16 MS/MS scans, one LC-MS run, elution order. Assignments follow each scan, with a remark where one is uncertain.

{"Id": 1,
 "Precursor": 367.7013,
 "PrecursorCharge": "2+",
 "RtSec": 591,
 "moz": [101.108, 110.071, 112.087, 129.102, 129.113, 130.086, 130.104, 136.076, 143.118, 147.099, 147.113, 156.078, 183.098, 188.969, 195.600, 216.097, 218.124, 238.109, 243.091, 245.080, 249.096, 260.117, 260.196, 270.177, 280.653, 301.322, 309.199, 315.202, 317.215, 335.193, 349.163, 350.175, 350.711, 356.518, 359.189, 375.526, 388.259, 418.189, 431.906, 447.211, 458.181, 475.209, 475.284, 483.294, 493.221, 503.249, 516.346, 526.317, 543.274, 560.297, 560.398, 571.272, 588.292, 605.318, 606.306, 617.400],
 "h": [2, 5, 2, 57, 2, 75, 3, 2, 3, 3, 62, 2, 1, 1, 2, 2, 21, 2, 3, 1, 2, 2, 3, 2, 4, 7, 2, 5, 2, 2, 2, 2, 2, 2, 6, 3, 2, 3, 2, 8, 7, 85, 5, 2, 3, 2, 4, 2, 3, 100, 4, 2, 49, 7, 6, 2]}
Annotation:
101.11: imm. K
112.09: imm. R-NH3
129.10: y(1)-H2O
129.11: imm. R
130.09: y(1)-NH3
130.10: y(1)-H2O isotope
147.11: y(1)
216.10: internal SAG
238.11: b(5)++
243.09: b(2)-NH3
260.12: b(2)
260.20: y(2)
317.22: y(3)
359.19: precursor-NH3++
388.26: y(4)
418.19: b(4)
447.21: a(5)
458.18: b(5)-NH3
475.21: b(5)
475.28: y(5)
560.30: a(6)
571.27: b(6)-NH3
588.29: b(6)
Call: CRSAGIK, 98%
Error: -3.3 ppm
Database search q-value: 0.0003

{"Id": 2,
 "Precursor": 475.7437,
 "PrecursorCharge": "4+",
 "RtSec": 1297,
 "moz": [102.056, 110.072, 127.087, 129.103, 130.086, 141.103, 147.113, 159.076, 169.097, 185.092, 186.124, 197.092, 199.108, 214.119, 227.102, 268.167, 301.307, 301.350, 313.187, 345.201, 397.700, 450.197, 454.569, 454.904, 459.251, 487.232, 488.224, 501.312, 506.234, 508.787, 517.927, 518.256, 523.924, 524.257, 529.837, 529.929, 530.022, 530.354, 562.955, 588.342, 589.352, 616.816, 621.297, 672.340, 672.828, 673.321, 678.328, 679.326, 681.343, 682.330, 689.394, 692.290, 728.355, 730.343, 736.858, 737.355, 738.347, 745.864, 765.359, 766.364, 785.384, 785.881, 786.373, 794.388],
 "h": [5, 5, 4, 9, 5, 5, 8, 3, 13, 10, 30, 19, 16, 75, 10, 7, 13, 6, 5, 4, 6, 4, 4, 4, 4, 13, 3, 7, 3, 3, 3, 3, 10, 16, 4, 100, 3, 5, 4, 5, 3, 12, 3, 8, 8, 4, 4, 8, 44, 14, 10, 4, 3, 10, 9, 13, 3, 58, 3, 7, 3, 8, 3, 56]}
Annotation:
102.06: imm. E
129.10: y(1)-H2O
130.09: y(1)-NH3
147.11: y(1)
185.09: internal SP
186.12: a(2)
197.09: b(2)-NH3
199.11: internal PE-CO
214.12: b(2)
227.10: internal PE
313.19: b(3)
345.20: y(6)++
397.70: y(14)++++
454.57: y(12)+++
454.90: y(12)+++ isotope
501.31: y(4)
529.93: y(14)+++
562.96: y(15)+++
588.34: y(5)
616.82: y(11)++
672.34: y(12)-H2O++
672.83: y(12)-NH3++
681.34: y(12)++
689.39: y(6)
736.86: y(13)-H2O++
737.36: y(13)-H2O++ isotope
745.86: y(13)++
785.38: y(14)-H2O++
785.88: y(14)-NH3++
794.39: y(14)++
Call: VNVPEESRNGETSPRTK, 99%
Error: +0.6 ppm
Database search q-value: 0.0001
Taxon: Mus musculus

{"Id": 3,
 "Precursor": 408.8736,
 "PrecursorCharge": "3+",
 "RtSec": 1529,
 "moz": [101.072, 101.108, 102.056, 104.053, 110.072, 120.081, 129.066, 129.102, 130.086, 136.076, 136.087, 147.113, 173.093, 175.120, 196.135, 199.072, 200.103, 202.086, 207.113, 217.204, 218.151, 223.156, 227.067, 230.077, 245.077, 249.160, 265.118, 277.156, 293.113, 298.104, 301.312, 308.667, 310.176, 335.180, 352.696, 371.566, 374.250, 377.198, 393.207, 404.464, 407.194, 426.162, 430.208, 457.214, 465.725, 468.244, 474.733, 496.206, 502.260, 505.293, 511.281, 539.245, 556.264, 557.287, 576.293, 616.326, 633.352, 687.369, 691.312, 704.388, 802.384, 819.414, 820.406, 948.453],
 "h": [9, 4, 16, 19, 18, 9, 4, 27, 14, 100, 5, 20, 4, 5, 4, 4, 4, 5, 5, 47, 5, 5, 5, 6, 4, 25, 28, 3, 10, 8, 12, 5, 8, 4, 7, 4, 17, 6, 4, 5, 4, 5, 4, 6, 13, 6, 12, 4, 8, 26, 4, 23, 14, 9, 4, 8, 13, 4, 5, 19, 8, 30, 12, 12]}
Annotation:
101.07: imm. Q
101.11: imm. K
102.06: imm. E
104.05: imm. M
129.10: y(1)-H2O
130.09: y(1)-NH3
136.08: imm. Y
147.11: y(1)
200.10: internal AQ
227.07: internal ED-H2O
245.08: internal ED
249.16: a(2)
265.12: internal YE-CO
277.16: b(2)
293.11: internal YE
308.67: y(5)-NH3++
352.70: y(6)++
374.25: y(3)
465.73: y(8)-H2O++
474.73: y(8)++
505.29: y(4)
556.26: y(9)++
616.33: y(5)-NH3
633.35: y(5)
687.37: y(6)-NH3
704.39: y(6)
802.38: y(7)-NH3
819.41: y(7)
948.45: y(8)
Call: LYEDAQMARK, 99%
Error: +1.7 ppm
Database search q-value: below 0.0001

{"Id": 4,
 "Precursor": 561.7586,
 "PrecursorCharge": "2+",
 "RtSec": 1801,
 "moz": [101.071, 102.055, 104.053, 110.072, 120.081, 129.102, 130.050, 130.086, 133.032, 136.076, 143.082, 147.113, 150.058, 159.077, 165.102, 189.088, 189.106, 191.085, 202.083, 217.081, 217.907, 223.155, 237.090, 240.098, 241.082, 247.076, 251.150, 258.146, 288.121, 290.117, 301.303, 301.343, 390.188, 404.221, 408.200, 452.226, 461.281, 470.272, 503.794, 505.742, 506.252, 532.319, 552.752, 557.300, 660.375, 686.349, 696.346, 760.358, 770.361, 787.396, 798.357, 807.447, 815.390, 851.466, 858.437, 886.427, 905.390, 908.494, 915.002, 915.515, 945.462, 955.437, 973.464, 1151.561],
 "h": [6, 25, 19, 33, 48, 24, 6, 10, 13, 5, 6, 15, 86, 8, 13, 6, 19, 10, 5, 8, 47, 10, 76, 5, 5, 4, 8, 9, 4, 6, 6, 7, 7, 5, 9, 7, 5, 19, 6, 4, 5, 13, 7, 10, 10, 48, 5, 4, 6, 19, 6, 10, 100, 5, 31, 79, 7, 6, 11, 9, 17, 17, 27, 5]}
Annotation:
102.06: imm. E
104.05: imm. M
150.06: y(1)
159.08: internal AS
189.09: internal ES-CO
217.08: internal ES
237.09: y(2)
288.12: internal AES
290.12: y(3)-H2O
408.20: b(7)++
470.27: b(4)
552.75: precursor-H2O++
557.30: b(5)
686.35: b(6)
787.40: a(7)
798.36: b(7)-NH3
815.39: b(7)
858.44: a(8)
886.43: b(8)
945.46: a(9)
973.46: b(9)
Call: RLAESEEASM, 99%
Error: +0.3 ppm
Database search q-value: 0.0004
Taxon: Mus musculus

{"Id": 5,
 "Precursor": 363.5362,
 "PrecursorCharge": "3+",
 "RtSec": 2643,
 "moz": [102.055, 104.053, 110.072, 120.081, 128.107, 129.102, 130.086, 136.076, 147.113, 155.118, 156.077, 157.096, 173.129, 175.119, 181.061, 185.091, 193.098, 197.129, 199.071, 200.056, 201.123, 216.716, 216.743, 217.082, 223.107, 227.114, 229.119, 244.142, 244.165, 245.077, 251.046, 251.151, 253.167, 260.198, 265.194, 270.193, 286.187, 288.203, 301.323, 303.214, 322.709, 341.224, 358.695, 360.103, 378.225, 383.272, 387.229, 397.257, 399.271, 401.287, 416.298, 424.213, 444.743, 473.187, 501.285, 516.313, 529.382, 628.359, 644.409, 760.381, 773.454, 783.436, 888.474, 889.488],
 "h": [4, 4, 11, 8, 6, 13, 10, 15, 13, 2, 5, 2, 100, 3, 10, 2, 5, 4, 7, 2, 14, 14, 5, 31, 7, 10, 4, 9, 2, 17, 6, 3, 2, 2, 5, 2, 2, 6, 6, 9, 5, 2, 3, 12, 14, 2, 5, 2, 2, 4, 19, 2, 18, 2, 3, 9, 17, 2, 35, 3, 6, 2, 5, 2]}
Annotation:
102.06: imm. E
129.10: y(1)-H2O
130.09: y(1)-NH3
147.11: y(1)
173.13: a(2)
201.12: b(2)
217.08: internal DE-CO
229.12: internal EV
245.08: internal DE
260.20: y(2)
322.71: y(5)++
378.23: y(6)-H2O++
387.23: y(6)++
444.74: y(7)++
644.41: y(5)
773.45: y(6)
888.47: y(7)
Call: TVDEREVLK, 99%
Error: -0.5 ppm
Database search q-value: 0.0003
Taxon: Mus musculus

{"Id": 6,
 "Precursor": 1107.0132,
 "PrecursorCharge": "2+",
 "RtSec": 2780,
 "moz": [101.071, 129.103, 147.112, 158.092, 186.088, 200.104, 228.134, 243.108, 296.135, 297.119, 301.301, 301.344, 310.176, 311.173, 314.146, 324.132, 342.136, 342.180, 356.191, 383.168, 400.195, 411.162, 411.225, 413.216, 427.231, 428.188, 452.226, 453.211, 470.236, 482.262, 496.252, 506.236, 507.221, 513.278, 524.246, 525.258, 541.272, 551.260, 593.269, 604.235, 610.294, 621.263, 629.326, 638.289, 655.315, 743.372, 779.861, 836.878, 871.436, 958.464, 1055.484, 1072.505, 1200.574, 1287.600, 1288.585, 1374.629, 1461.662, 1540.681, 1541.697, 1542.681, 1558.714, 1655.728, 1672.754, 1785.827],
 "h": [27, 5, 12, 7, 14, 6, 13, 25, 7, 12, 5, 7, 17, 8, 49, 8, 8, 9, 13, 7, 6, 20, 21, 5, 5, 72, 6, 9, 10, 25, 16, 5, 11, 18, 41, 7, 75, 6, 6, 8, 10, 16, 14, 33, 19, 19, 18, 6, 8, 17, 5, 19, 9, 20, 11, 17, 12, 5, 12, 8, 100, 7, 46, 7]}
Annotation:
101.07: imm. Q
129.10: y(1)-H2O
147.11: y(1)
158.09: a(2)
186.09: b(2)
200.10: internal AQ
228.13: internal NI
243.11: internal QN
296.14: b(3)-H2O
297.12: b(3)-NH3
310.18: y(2)
314.15: b(3)
356.19: internal QNI
400.20: a(4)
411.16: b(4)-NH3
411.23: y(3)
427.23: internal AQNI
428.19: b(4)
470.24: internal QNIN
482.26: y(4)
513.28: a(5)
524.25: b(5)-NH3
541.27: b(5)
629.33: y(5)
638.29: b(6)-NH3
655.32: b(6)
743.37: y(6)
779.86: y(14)++
836.88: y(15)++
871.44: y(7)
958.46: y(8)
1055.48: y(9)-NH3
1072.51: y(9)
1200.57: y(10)
1287.60: y(11)
1374.63: y(12)
1461.66: y(13)
1541.70: y(14)-NH3
1558.71: y(14)
1655.73: y(15)-NH3
1672.75: y(15)
1785.83: y(16)
Call: NAQNINPSSSQNSQNFATYK, 99%
Error: -1.2 ppm
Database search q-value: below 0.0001
Taxon: Mus musculus

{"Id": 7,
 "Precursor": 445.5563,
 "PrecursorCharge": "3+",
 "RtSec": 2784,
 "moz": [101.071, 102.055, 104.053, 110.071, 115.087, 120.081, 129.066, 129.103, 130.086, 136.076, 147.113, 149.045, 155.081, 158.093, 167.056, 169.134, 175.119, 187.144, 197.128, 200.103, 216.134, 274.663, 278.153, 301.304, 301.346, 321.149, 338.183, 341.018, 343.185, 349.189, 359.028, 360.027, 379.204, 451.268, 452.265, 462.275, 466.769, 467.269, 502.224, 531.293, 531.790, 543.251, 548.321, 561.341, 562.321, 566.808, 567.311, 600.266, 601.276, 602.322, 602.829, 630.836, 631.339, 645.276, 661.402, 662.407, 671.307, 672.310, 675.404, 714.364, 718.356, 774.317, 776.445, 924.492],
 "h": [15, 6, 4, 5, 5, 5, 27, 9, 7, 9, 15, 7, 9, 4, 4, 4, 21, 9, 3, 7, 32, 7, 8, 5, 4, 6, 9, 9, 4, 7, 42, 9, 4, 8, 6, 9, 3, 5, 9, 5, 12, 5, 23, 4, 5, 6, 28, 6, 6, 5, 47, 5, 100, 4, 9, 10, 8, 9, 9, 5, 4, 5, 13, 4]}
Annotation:
101.07: a(1)
102.06: imm. E
104.05: imm. M
129.10: y(1)-H2O
130.09: y(1)-NH3
147.11: y(1)
278.15: y(2)
349.19: y(3)
462.28: y(4)
561.34: y(5)
645.28: b(5)
774.32: b(6)
Call: QRDMNEVLAMK, 90%
Error: -0.9 ppm
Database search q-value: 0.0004
Taxon: Mus musculus

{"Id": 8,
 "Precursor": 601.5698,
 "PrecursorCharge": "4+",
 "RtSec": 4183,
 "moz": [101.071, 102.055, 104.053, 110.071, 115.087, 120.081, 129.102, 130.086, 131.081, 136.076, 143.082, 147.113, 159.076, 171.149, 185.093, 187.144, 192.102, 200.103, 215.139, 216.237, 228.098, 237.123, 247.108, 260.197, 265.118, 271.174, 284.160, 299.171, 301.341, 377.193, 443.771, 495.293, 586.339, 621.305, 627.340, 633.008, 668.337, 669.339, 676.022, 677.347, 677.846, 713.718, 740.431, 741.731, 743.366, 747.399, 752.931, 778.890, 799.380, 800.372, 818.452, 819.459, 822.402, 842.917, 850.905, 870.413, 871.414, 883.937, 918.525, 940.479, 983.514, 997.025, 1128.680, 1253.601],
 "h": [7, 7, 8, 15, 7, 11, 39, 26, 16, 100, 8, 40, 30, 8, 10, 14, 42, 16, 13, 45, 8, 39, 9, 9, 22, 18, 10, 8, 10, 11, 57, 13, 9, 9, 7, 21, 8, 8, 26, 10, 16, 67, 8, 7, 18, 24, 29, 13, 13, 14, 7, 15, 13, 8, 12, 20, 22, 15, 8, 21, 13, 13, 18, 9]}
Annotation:
101.07: imm. Q
102.06: imm. E
129.10: y(1)-H2O
130.09: y(1)-NH3
136.08: imm. Y
147.11: y(1)
187.14: y(3)++
215.14: internal TL
237.12: a(2)
247.11: b(2)-H2O
260.20: y(2)
265.12: b(2)
443.77: y(7)++
586.34: y(10)++
633.01: y(16)+++
676.02: y(17)+++
713.72: y(18)+++
747.40: y(19)+++
Call: YTLETRPNQEGIDVREELLK, 90%
Error: +2.5 ppm
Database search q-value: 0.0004
Taxon: Mus musculus
Probable co-eluting peptide: AAGVPAAHPAPAALLPGPPK, 3+, precursor 601.68. Ions: b(2) 143.08, b(3) 200.10, b(4) 299.17, y(5) 495.29, y(12) 1128.68

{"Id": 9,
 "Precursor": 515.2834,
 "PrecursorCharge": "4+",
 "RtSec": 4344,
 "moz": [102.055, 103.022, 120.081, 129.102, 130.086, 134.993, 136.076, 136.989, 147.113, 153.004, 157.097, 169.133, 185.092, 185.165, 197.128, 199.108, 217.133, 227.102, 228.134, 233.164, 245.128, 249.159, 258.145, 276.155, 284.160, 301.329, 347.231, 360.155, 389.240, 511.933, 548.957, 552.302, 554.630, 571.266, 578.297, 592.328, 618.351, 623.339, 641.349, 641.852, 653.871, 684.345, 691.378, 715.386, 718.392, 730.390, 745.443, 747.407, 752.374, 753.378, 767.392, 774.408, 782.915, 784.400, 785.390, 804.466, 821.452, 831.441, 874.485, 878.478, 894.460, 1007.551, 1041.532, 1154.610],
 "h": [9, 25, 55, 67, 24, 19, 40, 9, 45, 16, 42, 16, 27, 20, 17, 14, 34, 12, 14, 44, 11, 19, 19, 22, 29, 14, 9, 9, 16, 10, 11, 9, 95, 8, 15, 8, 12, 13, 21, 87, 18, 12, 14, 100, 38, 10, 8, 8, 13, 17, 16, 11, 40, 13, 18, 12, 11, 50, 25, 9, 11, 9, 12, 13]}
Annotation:
102.06: imm. E
120.08: imm. F
129.10: y(1)-H2O
130.09: y(1)-NH3
147.11: y(1)
157.10: a(2)
185.09: b(2)
258.15: y(2)-NH3
284.16: b(3)
554.63: y(14)+++
592.33: y(15)+++
618.35: y(10)++
623.34: b(6)
653.87: y(11)++
718.39: y(12)++
752.37: b(7)
774.41: y(13)-NH3++
782.92: y(13)++
831.44: y(14)++
Call: SPVLPEEAPFSRRFGLQK, 90%
Error: -0.6 ppm
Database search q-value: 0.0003
Taxon: Mus musculus

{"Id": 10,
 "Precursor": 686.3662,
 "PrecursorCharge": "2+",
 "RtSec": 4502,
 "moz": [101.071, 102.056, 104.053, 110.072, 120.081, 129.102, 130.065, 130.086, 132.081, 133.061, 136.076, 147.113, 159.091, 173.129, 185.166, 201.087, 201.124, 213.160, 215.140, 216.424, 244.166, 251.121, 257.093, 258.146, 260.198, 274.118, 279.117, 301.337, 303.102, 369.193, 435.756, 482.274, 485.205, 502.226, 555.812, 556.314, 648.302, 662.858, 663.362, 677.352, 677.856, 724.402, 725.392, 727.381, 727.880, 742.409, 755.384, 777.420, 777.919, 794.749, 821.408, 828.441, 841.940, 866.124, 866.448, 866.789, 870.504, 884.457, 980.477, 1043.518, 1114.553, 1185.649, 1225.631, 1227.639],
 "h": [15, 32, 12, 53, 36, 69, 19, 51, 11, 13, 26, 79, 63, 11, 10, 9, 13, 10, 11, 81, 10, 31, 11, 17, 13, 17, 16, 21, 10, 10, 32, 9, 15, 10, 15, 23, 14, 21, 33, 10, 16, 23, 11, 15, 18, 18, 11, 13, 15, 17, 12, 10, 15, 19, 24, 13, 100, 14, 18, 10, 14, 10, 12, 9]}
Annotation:
102.06: imm. E
129.10: y(1)-H2O
130.09: y(1)-NH3
147.11: y(1)
159.09: imm. W
258.15: y(2)-H2O
274.12: b(2)
369.19: b(3)-H2O
435.76: y(7)++
482.27: internal LDPR
502.23: b(4)
677.86: precursor-NH3++
724.40: internal PRVELE
755.38: b(6)
870.50: y(7)
1185.65: y(10)
1225.63: b(10)
Call: WSLDPRVELEK, 99%
Error: -1.1 ppm
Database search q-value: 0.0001
Taxon: Mus musculus

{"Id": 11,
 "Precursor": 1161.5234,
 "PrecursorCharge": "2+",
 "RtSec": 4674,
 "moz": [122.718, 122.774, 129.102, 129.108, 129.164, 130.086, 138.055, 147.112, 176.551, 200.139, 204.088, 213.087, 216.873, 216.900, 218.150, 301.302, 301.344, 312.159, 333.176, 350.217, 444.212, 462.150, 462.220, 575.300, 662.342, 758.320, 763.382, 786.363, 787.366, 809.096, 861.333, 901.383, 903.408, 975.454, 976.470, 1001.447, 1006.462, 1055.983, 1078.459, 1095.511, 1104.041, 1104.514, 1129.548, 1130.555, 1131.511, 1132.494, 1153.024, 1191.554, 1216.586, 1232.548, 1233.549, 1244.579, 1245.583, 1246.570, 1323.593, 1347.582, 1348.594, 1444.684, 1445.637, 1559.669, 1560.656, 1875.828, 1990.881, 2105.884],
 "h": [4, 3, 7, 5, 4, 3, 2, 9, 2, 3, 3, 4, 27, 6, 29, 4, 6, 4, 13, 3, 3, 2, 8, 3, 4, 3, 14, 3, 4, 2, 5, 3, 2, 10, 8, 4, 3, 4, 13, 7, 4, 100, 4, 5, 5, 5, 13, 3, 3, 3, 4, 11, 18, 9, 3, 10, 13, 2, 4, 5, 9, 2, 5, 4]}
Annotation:
129.10: y(1)-H2O
130.09: y(1)-NH3
147.11: y(1)
200.14: y(2)-H2O
213.09: b(2)
218.15: y(2)
312.16: b(3)
333.18: y(3)
444.21: y(4)-H2O
462.22: y(4)
575.30: y(5)
662.34: y(6)
763.38: y(7)
786.36: b(7)
901.38: b(8)
975.45: y(9)
1078.46: y(10)
1095.51: y(20)-NH3++
1153.02: precursor-NH3++
1191.55: y(11)
1216.59: a(11)
1244.58: b(11)
1347.58: b(12)
1348.59: b(12) isotope
1559.67: b(14)
Call: DPVQCSRDVMICPDTSLEDAK, 99%
Error: -0.7 ppm
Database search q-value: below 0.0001
Taxon: Mus musculus

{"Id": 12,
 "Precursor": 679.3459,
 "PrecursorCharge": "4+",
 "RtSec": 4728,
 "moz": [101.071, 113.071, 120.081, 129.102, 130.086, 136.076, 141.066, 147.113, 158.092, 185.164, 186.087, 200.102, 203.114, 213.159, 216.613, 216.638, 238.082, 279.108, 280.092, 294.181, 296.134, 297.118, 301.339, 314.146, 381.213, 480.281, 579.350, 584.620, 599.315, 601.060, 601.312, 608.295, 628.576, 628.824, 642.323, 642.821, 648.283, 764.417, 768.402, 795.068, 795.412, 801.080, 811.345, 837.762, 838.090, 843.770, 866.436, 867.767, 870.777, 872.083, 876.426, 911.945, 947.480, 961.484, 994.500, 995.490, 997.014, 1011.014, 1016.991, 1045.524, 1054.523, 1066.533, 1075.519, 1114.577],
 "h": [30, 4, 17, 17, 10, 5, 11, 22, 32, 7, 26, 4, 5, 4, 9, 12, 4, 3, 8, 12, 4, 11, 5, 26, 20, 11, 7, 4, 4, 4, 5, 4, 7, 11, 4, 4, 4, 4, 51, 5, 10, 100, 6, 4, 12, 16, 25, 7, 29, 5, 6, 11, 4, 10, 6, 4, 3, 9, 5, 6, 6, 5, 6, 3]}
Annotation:
101.07: imm. Q
120.08: imm. F
129.10: y(1)-H2O
130.09: y(1)-NH3
147.11: y(1)
158.09: a(2)
186.09: b(2)
200.10: internal AQ
294.18: y(2)
296.13: b(3)-H2O
297.12: b(3)-NH3
314.15: b(3)
381.21: y(3)
480.28: y(4)
579.35: y(5)
601.06: y(21)++++
601.31: y(21)++++ isotope
608.30: b(16)+++
768.40: y(13)++
801.08: y(21)+++
843.77: y(22)+++
911.95: b(16)++
Call: NAQPPIRDATDLRENMQNAVVSFK, 90%
Error: -2.2 ppm
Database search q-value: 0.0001
Taxon: Mus musculus

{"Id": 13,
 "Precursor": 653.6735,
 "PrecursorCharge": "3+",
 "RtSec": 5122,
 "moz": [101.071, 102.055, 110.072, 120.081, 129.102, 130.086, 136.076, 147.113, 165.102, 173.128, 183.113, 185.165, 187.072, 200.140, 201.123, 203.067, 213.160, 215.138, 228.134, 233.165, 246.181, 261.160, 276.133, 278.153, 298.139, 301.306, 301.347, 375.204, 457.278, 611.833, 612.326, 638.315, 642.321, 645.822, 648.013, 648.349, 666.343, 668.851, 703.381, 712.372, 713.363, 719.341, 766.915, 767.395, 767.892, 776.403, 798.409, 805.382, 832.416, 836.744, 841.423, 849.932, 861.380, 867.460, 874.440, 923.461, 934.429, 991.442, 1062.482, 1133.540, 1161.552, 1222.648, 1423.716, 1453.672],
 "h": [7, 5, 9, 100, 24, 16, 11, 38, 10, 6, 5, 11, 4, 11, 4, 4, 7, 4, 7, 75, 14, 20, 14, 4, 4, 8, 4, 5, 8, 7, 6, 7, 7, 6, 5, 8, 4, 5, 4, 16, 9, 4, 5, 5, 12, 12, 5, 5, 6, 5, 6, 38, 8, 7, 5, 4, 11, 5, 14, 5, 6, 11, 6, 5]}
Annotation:
101.07: imm. Q
102.06: imm. E
120.08: imm. F
129.10: y(1)-H2O
130.09: y(1)-NH3
136.08: imm. Y
147.11: y(1)
185.17: internal LV-CO
187.07: internal EG
213.16: internal LV
233.17: a(2)
246.18: y(2)
261.16: b(2)
276.13: internal FQ
611.83: y(10)++
642.32: b(10)-NH3++
668.85: y(11)++
712.37: y(12)++
719.34: b(6)-H2O
767.40: y(13)-H2O++
767.89: y(13)-NH3++
776.40: y(13)++
841.42: y(14)-NH3++
849.93: y(14)++
1222.65: y(10)
1423.72: y(12)
Call: FIFQSNPYFRNEGLVK, 90%
Error: -3.2 ppm
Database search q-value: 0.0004
Taxon: Mus musculus

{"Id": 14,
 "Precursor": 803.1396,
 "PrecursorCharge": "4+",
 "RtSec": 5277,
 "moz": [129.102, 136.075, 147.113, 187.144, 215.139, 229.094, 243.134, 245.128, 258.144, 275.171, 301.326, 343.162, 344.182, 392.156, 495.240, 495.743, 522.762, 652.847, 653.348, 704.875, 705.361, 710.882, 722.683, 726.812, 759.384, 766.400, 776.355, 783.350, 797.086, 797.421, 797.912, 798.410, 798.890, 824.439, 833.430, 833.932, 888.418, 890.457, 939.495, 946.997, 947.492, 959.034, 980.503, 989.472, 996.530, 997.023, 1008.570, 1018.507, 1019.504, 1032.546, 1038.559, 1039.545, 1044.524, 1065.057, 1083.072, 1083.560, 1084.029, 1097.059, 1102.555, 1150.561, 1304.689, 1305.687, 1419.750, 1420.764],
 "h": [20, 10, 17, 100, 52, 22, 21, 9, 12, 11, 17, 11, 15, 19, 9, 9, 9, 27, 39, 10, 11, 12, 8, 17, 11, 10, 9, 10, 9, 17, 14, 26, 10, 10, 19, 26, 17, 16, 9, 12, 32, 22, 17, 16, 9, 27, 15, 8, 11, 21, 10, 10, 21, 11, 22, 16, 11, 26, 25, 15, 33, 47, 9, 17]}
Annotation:
129.10: y(1)-H2O
147.11: y(1)
258.14: y(2)-NH3
275.17: y(2)
522.76: y(9)++
722.68: b(18)+++
726.81: b(12)++
783.35: b(13)++
798.89: precursor-NH3++++
1044.52: y(9)
Call: DRWINAGHEEDELKPFVEPELDISDQK, 60%

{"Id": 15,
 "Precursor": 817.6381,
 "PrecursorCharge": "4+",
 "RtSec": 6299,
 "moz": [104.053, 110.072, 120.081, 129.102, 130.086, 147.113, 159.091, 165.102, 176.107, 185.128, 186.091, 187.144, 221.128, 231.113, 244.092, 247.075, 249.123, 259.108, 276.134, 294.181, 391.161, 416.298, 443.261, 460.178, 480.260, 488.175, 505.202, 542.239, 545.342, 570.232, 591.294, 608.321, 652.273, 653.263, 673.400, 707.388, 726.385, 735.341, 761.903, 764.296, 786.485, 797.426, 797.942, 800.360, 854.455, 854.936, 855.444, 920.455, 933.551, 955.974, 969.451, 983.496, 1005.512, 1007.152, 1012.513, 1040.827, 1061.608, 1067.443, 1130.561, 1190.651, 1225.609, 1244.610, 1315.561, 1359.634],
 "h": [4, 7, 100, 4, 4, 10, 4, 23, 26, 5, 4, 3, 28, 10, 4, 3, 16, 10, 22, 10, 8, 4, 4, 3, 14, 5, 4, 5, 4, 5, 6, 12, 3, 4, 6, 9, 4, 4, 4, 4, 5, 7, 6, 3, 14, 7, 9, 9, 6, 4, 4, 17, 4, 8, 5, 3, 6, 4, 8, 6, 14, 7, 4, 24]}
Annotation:
104.05: imm. M
110.07: imm. H
120.08: imm. F
129.10: y(1)-H2O
130.09: y(1)-NH3
147.11: y(1)
221.13: a(2)
231.11: b(2)-H2O
247.08: internal MD
249.12: b(2)
276.13: internal QF
391.16: internal NFE
416.30: y(3)
545.34: y(4)
673.40: y(5)
726.39: y(11)++
761.90: y(12)++
786.49: y(6)
797.43: y(13)++
854.94: y(14)++
855.44: y(14)++ isotope
920.46: y(15)++
933.55: y(7)
969.45: y(25)+++
1005.51: y(17)++
1007.15: y(26)+++
1040.83: y(27)+++
1061.61: y(8)
1190.65: y(9)
1225.61: y(21)++
1315.56: b(12)
Call: FTLDCTHPVEDGIMDAANFEQFLQERIK, 99%
Error: -4.4 ppm
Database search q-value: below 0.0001
Taxon: Mus musculus

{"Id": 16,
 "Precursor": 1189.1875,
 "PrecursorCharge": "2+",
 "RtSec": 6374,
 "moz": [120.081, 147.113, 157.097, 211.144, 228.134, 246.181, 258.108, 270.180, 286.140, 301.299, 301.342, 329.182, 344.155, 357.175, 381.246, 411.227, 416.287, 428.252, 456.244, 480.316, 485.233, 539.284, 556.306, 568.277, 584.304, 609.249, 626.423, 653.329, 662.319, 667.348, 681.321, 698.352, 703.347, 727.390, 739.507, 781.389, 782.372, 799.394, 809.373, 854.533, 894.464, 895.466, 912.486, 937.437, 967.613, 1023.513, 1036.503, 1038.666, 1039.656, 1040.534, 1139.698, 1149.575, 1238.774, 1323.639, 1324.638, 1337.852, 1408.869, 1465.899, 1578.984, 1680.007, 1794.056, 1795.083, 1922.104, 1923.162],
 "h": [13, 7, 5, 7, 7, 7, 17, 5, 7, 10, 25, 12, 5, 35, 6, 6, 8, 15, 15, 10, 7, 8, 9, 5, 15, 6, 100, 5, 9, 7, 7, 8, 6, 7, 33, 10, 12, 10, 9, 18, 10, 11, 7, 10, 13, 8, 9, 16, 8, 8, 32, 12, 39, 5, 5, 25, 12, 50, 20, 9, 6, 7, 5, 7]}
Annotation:
147.11: y(1)
157.10: b(2)
211.14: internal IP
228.13: internal VQ
246.18: y(2)
258.11: internal GEA
270.18: internal AVV
286.14: b(3)
329.18: a(4)
344.16: internal QNT
357.18: b(4)
416.29: y(4)
428.25: a(5)
456.24: b(5)
480.32: internal PLGLV
556.31: a(6)
584.30: b(6)
626.42: y(6)
681.32: b(7)-NH3
698.35: b(7)
739.51: y(7)
781.39: b(8)-H2O
782.37: b(8)-NH3
799.39: b(8)
854.53: y(8)
894.46: b(9)-H2O
895.47: b(9)-NH3
912.49: b(9)
967.61: y(9)
1023.51: b(11)-NH3
1038.67: y(10)
1040.53: b(11)
1139.70: y(11)
1238.77: y(12)
1337.85: y(13)
1408.87: y(14)
1465.90: y(15)
1578.98: y(16)
1680.01: y(17)
1794.06: y(18)
1922.10: y(19)
Call: VGEAVQNTLGAVVTAIDIPLGLVK, 99%
Error: -1.0 ppm
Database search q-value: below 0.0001

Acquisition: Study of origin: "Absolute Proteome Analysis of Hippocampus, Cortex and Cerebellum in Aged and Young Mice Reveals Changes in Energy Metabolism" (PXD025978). Biological source: Mus musculus. The protein sample was treated with trypsin for digestion. How were the spectra acquired? On Q Exactive HF, using HCD.